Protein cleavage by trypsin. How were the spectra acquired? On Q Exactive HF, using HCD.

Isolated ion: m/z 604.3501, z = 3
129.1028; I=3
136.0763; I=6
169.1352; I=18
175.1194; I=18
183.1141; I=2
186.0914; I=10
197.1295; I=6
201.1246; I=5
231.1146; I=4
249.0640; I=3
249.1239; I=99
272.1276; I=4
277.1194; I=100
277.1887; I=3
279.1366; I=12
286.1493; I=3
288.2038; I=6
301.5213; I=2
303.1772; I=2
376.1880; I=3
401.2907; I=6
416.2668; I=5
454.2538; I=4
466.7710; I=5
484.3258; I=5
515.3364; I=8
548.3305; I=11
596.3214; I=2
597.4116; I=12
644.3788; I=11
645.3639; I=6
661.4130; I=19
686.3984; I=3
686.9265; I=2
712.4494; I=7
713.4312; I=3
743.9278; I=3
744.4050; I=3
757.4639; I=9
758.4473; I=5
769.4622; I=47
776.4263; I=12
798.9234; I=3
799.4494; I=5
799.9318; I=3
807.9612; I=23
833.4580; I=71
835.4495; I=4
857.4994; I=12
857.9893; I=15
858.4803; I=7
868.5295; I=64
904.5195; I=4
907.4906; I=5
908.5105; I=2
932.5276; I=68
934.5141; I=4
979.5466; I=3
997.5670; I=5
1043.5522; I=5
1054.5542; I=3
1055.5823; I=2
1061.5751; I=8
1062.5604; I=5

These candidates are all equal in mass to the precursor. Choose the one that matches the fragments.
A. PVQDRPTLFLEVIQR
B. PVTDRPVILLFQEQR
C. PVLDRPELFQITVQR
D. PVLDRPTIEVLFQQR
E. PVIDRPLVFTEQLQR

The answer is PVQDRPTLFLEVIQR, option A.

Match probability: 0.99
Fragment ions: 175.1194 = y1 | 303.1772 = y2 | 416.2668 = y3 | 515.3364 = y4 | 644.3788 = y5 | 757.4639 = y6 | 904.5195 = y7 | 686.3984 = y11++ | 743.9278 = y12++ | 807.9612 = y13++ | 857.4994 = y14++ | 197.1295 = b2 | 596.3214 = b5 | 907.4906 = b8 | 454.2538 = b8++ | 1054.5542 = b9 | 286.1493 = y2-NH3 | 799.4494 = y13-NH3++ | 169.1352 = a2